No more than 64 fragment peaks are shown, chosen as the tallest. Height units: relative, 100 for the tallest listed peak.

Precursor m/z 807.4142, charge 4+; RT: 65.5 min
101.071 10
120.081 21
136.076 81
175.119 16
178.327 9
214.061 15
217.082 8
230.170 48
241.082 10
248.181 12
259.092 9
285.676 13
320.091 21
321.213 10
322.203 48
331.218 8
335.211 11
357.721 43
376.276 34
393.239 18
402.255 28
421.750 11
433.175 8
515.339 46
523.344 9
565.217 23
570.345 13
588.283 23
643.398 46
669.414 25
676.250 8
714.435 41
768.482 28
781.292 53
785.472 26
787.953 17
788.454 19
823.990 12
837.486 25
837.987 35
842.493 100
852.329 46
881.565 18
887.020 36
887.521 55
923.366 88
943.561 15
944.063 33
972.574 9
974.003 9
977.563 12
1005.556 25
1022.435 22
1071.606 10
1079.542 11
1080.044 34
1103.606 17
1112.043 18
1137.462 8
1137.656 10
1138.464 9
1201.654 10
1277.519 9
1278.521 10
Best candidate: [TMT6plex]-TAIQAAGYPDK[TMT6plex]VVIGM[Oxidation]DVAASEFY[Phospho]R [firm]
Precursor error: +2.8 ppm; Matched intensity: 73%; Cleavages seen: 19 of 24; Protein: Beta-enolase (Eno3, P21550); Residues: 229-253; Observed mass: 3225.628 Da; Residues whose order the peaks leave open: P9-K11, G15-M16, S21-E22, F23-Y24
Assigned peaks:
175.119: y1
565.217: y3
781.292: y5
852.329: y6
923.366: y7
1022.435: y8
1137.462: y9
331.218: b1
402.255: b2
515.339: b3
643.398: b4
714.435: b5
785.472: b6
842.493: b7
1005.556: b8
787.953: b11^2+
837.486: b12^2+
887.020: b13^2+
943.561: b14^2+
676.250: y4-H2O
1277.519: y11-CH4SO
977.563: a8
217.082: SE internal
320.091: GM[Oxidation]D internal
433.175: GYPD internal
570.345: PDK[TMT6plex] internal
669.414: PDK[TMT6plex]V internal
768.482: PDK[TMT6plex]VV internal
881.565: PDK[TMT6plex]VVI internal
101.071: Imm-Q
120.081: Imm-F
136.076: Imm-Y
230.170: intact tag
788.454: b11^2+ 13C
837.987: b12^2+ 13C
887.521: b13^2+ 13C
944.063: b14^2+ 13C
1138.464: y9 13C
1278.521: y11-CH4SO 13C

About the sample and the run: Species: Mus musculus. Recorded for this sample: strain: C57BL/6J; material: quadriceps muscle; extract: TiO2 phosphopeptide enrichment (acetyl-lysine flow-through); sex: female; mixed groups: young, aged, aged + Corylin, pooled reference. Protease for the digest: trypsin. Acquisition instrument: Orbitrap Fusion Lumos.